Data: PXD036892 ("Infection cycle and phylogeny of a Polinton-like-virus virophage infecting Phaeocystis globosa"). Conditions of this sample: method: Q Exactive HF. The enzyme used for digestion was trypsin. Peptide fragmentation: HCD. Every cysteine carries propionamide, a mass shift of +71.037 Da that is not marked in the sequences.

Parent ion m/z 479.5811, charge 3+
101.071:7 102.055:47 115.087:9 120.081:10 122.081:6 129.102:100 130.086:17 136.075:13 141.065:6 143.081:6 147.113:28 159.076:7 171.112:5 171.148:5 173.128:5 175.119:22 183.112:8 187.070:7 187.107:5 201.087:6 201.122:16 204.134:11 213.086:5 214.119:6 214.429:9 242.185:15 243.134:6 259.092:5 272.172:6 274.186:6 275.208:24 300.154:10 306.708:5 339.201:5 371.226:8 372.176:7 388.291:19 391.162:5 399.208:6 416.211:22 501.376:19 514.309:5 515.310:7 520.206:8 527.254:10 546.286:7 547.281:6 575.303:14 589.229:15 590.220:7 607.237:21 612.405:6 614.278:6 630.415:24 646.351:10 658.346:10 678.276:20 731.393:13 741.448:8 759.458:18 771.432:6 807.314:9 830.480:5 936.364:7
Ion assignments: y1 (147.113), y2 (275.208), y3 (388.291), y4 (501.376), y5 (630.415), y6 (759.458), b3 (391.162), b4 (520.206), b5 (607.237), b6 (678.276), b7 (807.314), b8 (936.364), y1-H2O (129.102), y1-NH3 (130.086), y5-H2O (612.405), y5-H2O++ (306.708), y6-H2O (741.448), y6-H2O++ (371.226), b5-H2O (589.229), b5-NH3 (590.220), b6-CH4SO (614.278), EEL internal (372.176), imm(E) (102.055)
Top candidate: KM(ox)DESAEELLKK (prob. 99%)
Error: -1.0 ppm | Matched intensity: 55% | Bond coverage: 9 of 11 | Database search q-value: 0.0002 | Order not fixed by the main ion series: K1-D3